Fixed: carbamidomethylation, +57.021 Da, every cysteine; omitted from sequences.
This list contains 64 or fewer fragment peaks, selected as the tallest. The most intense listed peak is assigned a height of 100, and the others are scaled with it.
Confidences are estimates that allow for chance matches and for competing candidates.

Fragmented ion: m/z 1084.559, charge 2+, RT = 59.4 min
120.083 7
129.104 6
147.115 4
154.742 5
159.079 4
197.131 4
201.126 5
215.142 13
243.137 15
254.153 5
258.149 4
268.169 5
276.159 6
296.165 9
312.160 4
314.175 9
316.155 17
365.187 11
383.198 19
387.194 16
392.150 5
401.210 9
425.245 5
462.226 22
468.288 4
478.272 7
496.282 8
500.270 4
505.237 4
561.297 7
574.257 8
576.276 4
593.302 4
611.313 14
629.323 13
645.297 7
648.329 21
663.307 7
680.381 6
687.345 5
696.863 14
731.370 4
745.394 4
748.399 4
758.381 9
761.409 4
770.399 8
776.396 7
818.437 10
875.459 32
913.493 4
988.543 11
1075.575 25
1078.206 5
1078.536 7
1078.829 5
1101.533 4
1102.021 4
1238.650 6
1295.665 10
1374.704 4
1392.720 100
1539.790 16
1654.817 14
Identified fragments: imm(F) = 120.083 | y(1)-H2O = 129.104 | y(1) = 147.115 | int. AS = 159.079 | int. SL = 201.126 | a(2) = 215.142 | b(2) = 243.137 | y(2)-H2O = 258.149 | y(2) = 276.159 | b(3)-H2O = 296.165 | b(3) = 314.175 | int. SLD = 316.155 | b(4)-H2O = 383.198 | y(3)-H2O = 387.194 | b(4) = 401.210 | y(4) = 462.226 | b(5)-H2O = 496.282 | y(5) = 561.297 | b(6)-H2O = 611.313 | b(6) = 629.323 | y(6) = 648.329 | y(14)++ = 696.863 | a(7) = 748.399 | b(7)-H2O = 758.381 | y(7) = 761.409 | y(15)++ = 770.399 | b(7) = 776.396 | y(8) = 818.437 | y(9) = 875.459 | y(10) = 988.543 | y(11) = 1075.575 | y(12) = 1238.650 | y(13) = 1295.665 | y(14)-H2O = 1374.704 | y(14) = 1392.720 | y(15) = 1539.790 | y(16) = 1654.817
Potential peptides:
1. ELASLDFPGYSIGGLSVGEEK	99%
Formula: C97H150N22O34 | Bonds covered: 18 of 20 | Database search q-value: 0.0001 | Neutral mass: 2167.103 Da | Residues whose order the peaks leave open: E1-L2, G18-E19

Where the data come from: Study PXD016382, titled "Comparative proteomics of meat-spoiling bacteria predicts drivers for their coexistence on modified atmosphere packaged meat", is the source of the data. Sample conditions: material: bacterial cells; medium: meat simulation medium; time: exponential growth phase. The proteins had been digested by trypsin. Recorded with HCD fragmentation (instrument: Q Exactive HF-X).